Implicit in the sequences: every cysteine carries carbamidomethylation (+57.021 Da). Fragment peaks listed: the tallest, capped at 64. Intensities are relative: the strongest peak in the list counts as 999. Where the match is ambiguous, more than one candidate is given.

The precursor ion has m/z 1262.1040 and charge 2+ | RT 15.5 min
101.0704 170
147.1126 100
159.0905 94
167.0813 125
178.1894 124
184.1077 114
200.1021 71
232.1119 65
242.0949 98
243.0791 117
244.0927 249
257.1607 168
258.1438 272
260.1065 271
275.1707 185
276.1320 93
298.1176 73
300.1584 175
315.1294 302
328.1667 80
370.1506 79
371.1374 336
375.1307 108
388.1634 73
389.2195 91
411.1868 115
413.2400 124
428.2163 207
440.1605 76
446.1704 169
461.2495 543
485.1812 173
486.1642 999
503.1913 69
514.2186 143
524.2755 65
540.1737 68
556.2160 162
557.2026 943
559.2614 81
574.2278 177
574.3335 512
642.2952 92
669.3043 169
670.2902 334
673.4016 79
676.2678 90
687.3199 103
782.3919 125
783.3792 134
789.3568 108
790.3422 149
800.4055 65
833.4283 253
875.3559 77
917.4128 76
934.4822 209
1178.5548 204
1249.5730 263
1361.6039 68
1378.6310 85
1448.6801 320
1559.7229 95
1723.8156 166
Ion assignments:
147.1126	y1
275.1707	y2
461.2495	y3
574.3335	y4
673.4016	y5
833.4283	y6
934.4822	y7
1178.5548	y9
1249.5730	y10
1448.6801	y12
1723.8156	y14
260.1065	b2
388.1634	b3
503.1913	b4
574.2278	b5
687.3199	b6
800.4055	b7
257.1607	y2-H2O
258.1438	y2-NH3
1559.7229	y13-NH3
242.0949	b2-H2O
243.0791	b2-NH3
370.1506	b3-H2O
371.1374	b3-NH3
485.1812	b4-H2O
486.1642	b4-NH3
556.2160	b5-H2O
557.2026	b5-NH3
669.3043	b6-H2O
670.2902	b6-NH3
782.3919	b7-H2O
783.3792	b7-NH3
101.0704	a1
232.1119	a2
200.1021	int(QA)
244.0927	int(QD)
276.1320	int(FQ)
315.1294	int(QDA)
375.1307	int(MQD)
389.2195	int(LFQ)
413.2400	int(DALL)
428.2163	int(QDAL)
446.1704	int(MQDA)
159.0905	Imm-W
Candidate: QMQDALLFQAQADETCVLWQK
Conf.: 0.99
PTMs: only the fixed ones | Elemental formula: C110H171N29O35S2 | Calculated mass: 2522.1934 Da | Error: +0.0 ppm | Matched intensity: 83% | Bonds covered: 16 of 20 | Neutral mass: 2522.193 Da

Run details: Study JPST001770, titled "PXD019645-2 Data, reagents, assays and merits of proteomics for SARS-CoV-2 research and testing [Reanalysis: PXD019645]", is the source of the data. The protease used was trypsin. Instrument of acquisition: Orbitrap Fusion Lumos.